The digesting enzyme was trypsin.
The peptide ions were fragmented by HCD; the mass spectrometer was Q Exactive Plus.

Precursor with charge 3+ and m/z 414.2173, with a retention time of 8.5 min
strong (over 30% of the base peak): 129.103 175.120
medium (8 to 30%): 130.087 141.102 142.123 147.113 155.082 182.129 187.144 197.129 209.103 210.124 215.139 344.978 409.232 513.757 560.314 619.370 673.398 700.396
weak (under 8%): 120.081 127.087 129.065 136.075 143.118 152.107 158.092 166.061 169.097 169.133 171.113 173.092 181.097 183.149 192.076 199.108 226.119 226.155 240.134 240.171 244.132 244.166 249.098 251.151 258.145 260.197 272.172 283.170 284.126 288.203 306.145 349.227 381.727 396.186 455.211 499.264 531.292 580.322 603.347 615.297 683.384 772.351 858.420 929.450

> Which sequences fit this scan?
LTPADKAEHMK
Reliability: 0.99

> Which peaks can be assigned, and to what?
* 147.113 = y1 +K
* 615.297 = y5
* 858.420 = y7 +DK
* 929.450 = y8 +A
* 513.757 = y9 2+ +P
* 215.139 = b2 +LT
* 129.103 = y1-H2O
* 130.087 = y1-NH3
* 197.129 = b2-H2O
* 187.144 = a2

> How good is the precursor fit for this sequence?
Theoretical m/z 414.2167; mass error +1.5 ppm.

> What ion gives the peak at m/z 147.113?
The peak at m/z 147.113 comes from y1, that is, the last residue (K), charge 1+.

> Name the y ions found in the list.
y1, y5, y7, y8 and y9.

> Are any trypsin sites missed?
n = 1; after K6.